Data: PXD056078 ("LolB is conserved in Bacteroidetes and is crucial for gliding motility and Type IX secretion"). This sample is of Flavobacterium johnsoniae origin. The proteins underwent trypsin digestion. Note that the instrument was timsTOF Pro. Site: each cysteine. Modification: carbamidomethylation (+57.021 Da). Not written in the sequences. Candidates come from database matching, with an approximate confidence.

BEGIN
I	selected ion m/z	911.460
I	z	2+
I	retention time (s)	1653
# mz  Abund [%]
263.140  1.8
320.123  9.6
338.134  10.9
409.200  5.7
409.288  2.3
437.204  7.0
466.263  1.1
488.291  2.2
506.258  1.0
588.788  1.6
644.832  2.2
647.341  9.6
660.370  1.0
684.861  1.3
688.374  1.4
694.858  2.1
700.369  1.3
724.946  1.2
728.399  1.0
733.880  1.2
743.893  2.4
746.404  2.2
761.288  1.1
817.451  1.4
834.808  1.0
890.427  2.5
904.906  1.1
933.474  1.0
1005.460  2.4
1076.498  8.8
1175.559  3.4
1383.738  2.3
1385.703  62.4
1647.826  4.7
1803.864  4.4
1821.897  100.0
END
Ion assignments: 488.29 (y(4)), 688.37 (y(6) +AE), 890.43 (y(8) +DS), 1005.46 (y(9) +N(deam)), 1076.50 (y(10) +A), 1175.56 (y(11) +V), 644.83 (y(12) 2+ +L), 1385.70 (y(13) +P), 1647.83 (y(15) +YV), 338.13 (b(3) +SSY), 437.20 (b(4) +V), 647.34 (b(6) +PL), 746.40 (b(7) +V), 817.45 (b(8) +A), 733.88 (y(14)-H2O 2+), 320.12 (b(3)-H2O), 728.40 (b(7)-H2O), 1821.90 (p), 263.14 (int. YV)
Match: SSYVPLVAN(deam)DSAENKAR
Estimated confidence: 99%
Calculated monoisotopic mass: 1820.8905 Da | Share of listed intensity explained: 88% | Observed mass: 1820.905 Da